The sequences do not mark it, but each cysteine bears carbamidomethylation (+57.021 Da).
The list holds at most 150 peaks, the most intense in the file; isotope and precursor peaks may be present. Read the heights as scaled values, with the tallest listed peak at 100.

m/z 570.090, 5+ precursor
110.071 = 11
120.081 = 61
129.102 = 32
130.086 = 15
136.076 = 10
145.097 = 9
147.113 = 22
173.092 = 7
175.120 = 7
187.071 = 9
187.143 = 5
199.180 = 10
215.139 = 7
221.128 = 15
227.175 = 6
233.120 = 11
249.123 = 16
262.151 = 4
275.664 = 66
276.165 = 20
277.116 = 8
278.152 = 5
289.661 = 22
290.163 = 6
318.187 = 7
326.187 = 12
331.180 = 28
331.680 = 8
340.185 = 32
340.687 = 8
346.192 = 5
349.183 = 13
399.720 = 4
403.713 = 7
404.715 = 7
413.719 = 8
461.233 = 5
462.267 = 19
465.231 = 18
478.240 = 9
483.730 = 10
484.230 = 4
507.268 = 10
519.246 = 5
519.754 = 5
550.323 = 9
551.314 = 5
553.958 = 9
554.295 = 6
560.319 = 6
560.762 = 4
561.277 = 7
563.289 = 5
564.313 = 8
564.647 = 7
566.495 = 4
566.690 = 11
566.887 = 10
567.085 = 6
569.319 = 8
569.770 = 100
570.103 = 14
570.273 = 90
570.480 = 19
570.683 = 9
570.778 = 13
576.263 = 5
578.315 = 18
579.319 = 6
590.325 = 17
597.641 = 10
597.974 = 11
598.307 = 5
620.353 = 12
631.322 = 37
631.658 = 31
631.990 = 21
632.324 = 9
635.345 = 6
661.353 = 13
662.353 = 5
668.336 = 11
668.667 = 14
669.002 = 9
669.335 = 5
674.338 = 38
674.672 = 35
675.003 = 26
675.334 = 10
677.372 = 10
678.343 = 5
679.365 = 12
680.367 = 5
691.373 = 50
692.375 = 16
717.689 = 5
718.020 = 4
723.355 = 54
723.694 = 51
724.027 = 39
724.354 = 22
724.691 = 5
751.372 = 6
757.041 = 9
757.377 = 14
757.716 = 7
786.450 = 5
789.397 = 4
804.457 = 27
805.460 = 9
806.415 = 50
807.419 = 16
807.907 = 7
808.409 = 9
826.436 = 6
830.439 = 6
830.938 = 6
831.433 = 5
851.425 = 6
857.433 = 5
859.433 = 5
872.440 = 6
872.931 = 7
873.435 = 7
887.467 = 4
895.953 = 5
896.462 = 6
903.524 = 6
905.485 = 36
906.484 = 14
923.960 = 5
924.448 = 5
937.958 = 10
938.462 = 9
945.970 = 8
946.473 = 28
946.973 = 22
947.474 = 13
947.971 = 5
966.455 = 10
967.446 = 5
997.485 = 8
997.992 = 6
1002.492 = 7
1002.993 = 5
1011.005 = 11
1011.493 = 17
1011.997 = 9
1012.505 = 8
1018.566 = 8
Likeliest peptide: HRGNITFETMMEILRDRPSGINMK
Probability: 90%
Explained intensity: 50%
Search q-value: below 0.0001
Order not fixed by the main ion series: H1-N4, M11-N22
Explained peaks:
* 147.113 = y1
* 278.152 = y2
* 830.439 = y14++
* 553.958 = y14+++
* 895.953 = y15++
* 597.641 = y15+++
* 946.473 = y16++
* 631.322 = y16+++
* 1011.005 = y17++
* 674.338 = y17+++
* 723.355 = y18+++
* 757.041 = y19+++
* 465.231 = b4
* 233.120 = b4++
* 578.315 = b5
* 289.661 = b5++
* 679.365 = b6
* 340.185 = b6++
* 826.436 = b7
* 413.719 = b7++
* 478.240 = b8++
* 129.102 = y1-H2O
* 130.086 = y1-NH3
* 635.345 = y11-NH3++
* 937.958 = y16-NH3++
* 1002.492 = y17-NH3++
* 661.353 = b6-H2O
* 331.180 = b6-H2O++
* 808.409 = b7-H2O
* 404.715 = b7-H2O++
* 550.323 = a5
* 566.495 = p-H2O^5
* 566.690 = p-NH3^5
* 187.143 = int(IT-CO)
* 199.180 = int(IL-CO)
* 215.139 = int(IT)
* 221.128 = int(TF-CO)
* 227.175 = int(IL)
* 249.123 = int(TF)
* 277.116 = int(FE)
* 110.071 = imm(H)
* 120.081 = imm(F)
* 290.163 = b5++ iso1
* 331.680 = b6-H2O++ iso1
* 340.687 = b6++ iso1
* 554.295 = y14+++ iso1
* 566.887 = p-NH3^5 iso1
* 567.085 = p-NH3^5 iso2
* 579.319 = b5 iso1
* 597.974 = y15+++ iso1
* 598.307 = y15+++ iso2
* 631.658 = y16+++ iso1
* 631.990 = y16+++ iso2
* 632.324 = y16+++ iso3
* 662.353 = b6-H2O iso1
* 674.672 = y17+++ iso1
* 675.003 = y17+++ iso2
* 675.334 = y17+++ iso3
* 680.367 = b6 iso1
* 723.694 = y18+++ iso1
* 724.027 = y18+++ iso2
* 757.377 = y19+++ iso1
* 757.716 = y19+++ iso2
* 830.938 = y14++ iso1
* 831.433 = y14++ iso2
* 896.462 = y15++ iso1
* 938.462 = y16-NH3++ iso1
* 946.973 = y16++ iso1
* 947.474 = y16++ iso2
* 947.971 = y16++ iso3
* 1002.993 = y17-NH3++ iso1

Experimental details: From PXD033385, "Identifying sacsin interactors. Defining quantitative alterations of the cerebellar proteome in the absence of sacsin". The study's record names Homo sapiens and Mus musculus. Sample conditions: strain: C57BL/6; material: cerebellum; genotype: Sacs knockout; extract: whole tissue lysate (8 M urea); method: Orbitrap Exploris 480. Cleaved with trypsin. The fragments were produced by HCD.